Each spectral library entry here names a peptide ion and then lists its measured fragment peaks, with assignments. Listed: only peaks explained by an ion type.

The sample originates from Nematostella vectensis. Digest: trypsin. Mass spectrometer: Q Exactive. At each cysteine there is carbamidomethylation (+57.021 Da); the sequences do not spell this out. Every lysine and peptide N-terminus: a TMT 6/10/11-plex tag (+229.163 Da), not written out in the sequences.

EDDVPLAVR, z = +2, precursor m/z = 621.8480
112.087 [0.067] [imm R-NH3]
157.108 [0.029] [y1-H2O]
158.092 [0.144] [y1-NH3]
169.133 [0.020] [VP-CO internal]
171.112 [0.073] [AV internal]
175.118 [0.877] [y1]
183.148 [0.056] [PL-CO internal]
197.128 [0.020] [VP internal]
211.143 [0.093] [PL internal]
230.169 [0.391] [cleaved tag]
257.160 [0.118] [y2-NH3]
274.186 [0.058] [y2]
282.180 [0.151] [PLA internal]
310.211 [0.011] [VPL internal]
328.196 [0.090] [y3-NH3]
331.216 [0.087] [a1]
345.223 [0.044] [y3]
359.211 [0.129] [b1]
381.248 [0.088] [VPLA internal]
458.307 [0.014] [y4]
474.238 [0.250] [b2]
538.333 [0.107] [y5-NH3]
555.359 [0.233] [y5]
571.256 [0.019] [b3-H2O]
589.264 [1.000] [b3]
612.840 [0.078] [precursor-H2O^2]
654.427 [0.918] [y6]
660.338 [0.038] [a4]
670.319 [0.020] [b4-H2O]
688.332 [0.839] [b4]
752.428 [0.020] [y7-NH3]
769.453 [0.236] [y7]
785.384 [0.085] [b5]
867.453 [0.012] [y8-NH3]
870.472 [0.064] [a6]
884.479 [0.142] [y8]
898.468 [0.230] [b6]
941.510 [0.039] [a7]
969.504 [0.297] [b7]
1040.574 [0.015] [a8]
1068.570 [0.061] [b8]
Est. probability: 99%

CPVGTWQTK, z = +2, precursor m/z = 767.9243
159.091 [0.048] [imm W]
169.133 [0.090] [PV-CO internal]
197.128 [0.044] [PV internal]
230.169 [0.931] [cleaved tag]
254.149 [0.023] [PVG internal]
315.144 [0.028] [WQ internal]
355.195 [0.061] [PVGT internal]
362.204 [0.625] [a1]
376.274 [0.300] [y1]
390.199 [1.000] [b1]
459.311 [0.018] [y2-H2O]
477.322 [0.307] [y2]
487.252 [0.059] [b2]
541.277 [0.024] [PVGTW internal]
558.327 [0.112] [a3]
564.323 [0.016] [y8-H2O^2]
586.319 [0.159] [b3]
587.370 [0.020] [y3-H2O]
588.352 [0.048] [y3-NH3]
605.380 [0.214] [y3]
643.341 [0.080] [b4]
669.332 [0.026] [PVGTWQ internal]
716.395 [0.047] [a5]
726.380 [0.027] [b5-H2O]
744.388 [0.133] [b5]
791.459 [0.228] [y4]
892.505 [0.095] [y5]
902.473 [0.050] [a6]
912.456 [0.020] [b6-H2O]
930.468 [0.074] [b6]
931.517 [0.023] [y6-H2O]
949.527 [0.330] [y6]
1030.524 [0.031] [a7]
1048.595 [0.062] [y7]
1058.522 [0.092] [b7]
1127.637 [0.063] [y8-H2O]
1145.648 [0.790] [y8]
1159.572 [0.046] [b8]
Est. probability: 99%

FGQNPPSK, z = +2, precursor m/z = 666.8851
101.071 [0.022] [imm Q]
230.169 [1.000] [cleaved tag]
349.242 [0.045] [a1]
376.274 [0.171] [y1]
377.237 [0.062] [b1]
434.258 [0.059] [b2]
463.306 [0.024] [y2]
534.320 [0.045] [a3]
560.358 [0.085] [y3]
562.317 [0.105] [b3]
657.410 [0.393] [y4]
657.882 [0.048] [precursor-H2O^2]
659.331 [0.018] [b4-NH3]
676.360 [0.222] [b4]
771.457 [0.051] [y5]
773.412 [0.028] [b5]
956.536 [0.050] [y7]
957.498 [0.030] [b7]
Est. probability: 99%

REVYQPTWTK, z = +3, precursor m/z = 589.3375
101.071 [0.183] [imm Q]
102.055 [0.017] [imm E]
136.075 [0.313] [imm Y]
159.091 [0.447] [imm W]
171.112 [0.179] [PT-CO internal]
181.096 [0.076] [PT-H2O internal]
193.639 [0.044] [b1^2]
199.107 [0.104] [PT internal]
230.169 [0.483] [cleaved tag]
260.138 [0.027] [TW-CO internal]
288.133 [0.025] [TW internal]
292.128 [0.029] [YQ internal]
376.274 [0.512] [y1]
386.271 [0.049] [b1]
459.311 [0.023] [y2-H2O]
477.322 [0.819] [y2]
487.316 [0.168] [a2]
498.285 [0.086] [b2-NH3]
515.312 [0.206] [b2]
586.384 [0.110] [a3]
597.353 [0.212] [b3-NH3]
614.379 [0.138] [b3]
645.391 [0.018] [y3-H2O]
646.373 [0.068] [y3-NH3]
663.400 [0.546] [y3]
746.437 [0.019] [y4-H2O]
749.448 [0.363] [a4]
760.415 [0.128] [b4-NH3]
764.447 [0.285] [y4]
777.442 [0.317] [b4]
843.492 [0.040] [y5-H2O]
861.499 [0.372] [y5]
877.506 [0.835] [a5]
888.474 [0.142] [b5-NH3]
905.500 [1.000] [b5]
972.527 [0.021] [y6-NH3]
1002.553 [0.162] [b6]
1075.606 [0.189] [a7]
1085.590 [0.149] [b7-H2O]
1103.601 [0.214] [b7]
1261.683 [0.041] [a8]
1289.682 [0.032] [b8]
Est. probability: 99%

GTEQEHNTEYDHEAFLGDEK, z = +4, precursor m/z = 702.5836
101.071 [0.012] [imm Q]
102.055 [0.100] [imm E]
110.071 [1.000] [imm H]
120.081 [0.114] [imm F]
136.075 [0.017] [imm Y]
191.117 [0.013] [AF-CO internal]
201.086 [0.020] [EA internal]
216.097 [0.016] [NT internal]
219.112 [0.012] [AF internal]
230.169 [0.148] [cleaved tag]
239.113 [0.014] [EH-CO internal]
249.097 [0.017] [EH-H2O internal]
252.108 [0.017] [HN internal]
267.107 [0.040] [EH internal]
320.134 [0.019] [HEA-H2O internal]
338.143 [0.012] [HEA internal]
376.274 [0.154] [y1]
382.134 [0.013] [DHE internal]
388.238 [0.013] [b2]
487.306 [0.032] [y2-H2O]
505.316 [0.241] [y2]
517.280 [0.064] [b3]
545.197 [0.011] [EYDH internal]
617.343 [0.014] [a4]
620.343 [0.083] [y3]
645.337 [0.073] [b4]
659.351 [0.020] [y4-H2O]
677.363 [0.473] [y4]
746.385 [0.042] [a5]
774.379 [0.154] [b5]
790.447 [0.198] [y5]
883.443 [0.056] [a6]
911.438 [0.152] [b6]
937.515 [0.101] [y6]
997.484 [0.016] [a7]
1008.552 [0.075] [y7]
1025.481 [0.129] [b7]
1108.516 [0.020] [b8-H2O]
1126.528 [0.063] [b8]
1137.593 [0.015] [y8]
1227.574 [0.015] [a9]
1255.570 [0.111] [b9]
1418.631 [0.047] [b10]
1515.646 [0.056] [b11-H2O]
1533.658 [0.505] [b11]
1642.723 [0.170] [a12]
1652.706 [0.044] [b12-H2O]
1670.717 [0.285] [b12]
1771.764 [0.094] [a13]
1781.748 [0.047] [b13-H2O]
1799.759 [0.395] [b13]
1842.801 [0.013] [a14]
1852.786 [0.043] [b14-H2O]
1870.795 [0.270] [b14]
1989.869 [0.025] [a15]
2017.861 [0.017] [b15]
Est. probability: 99%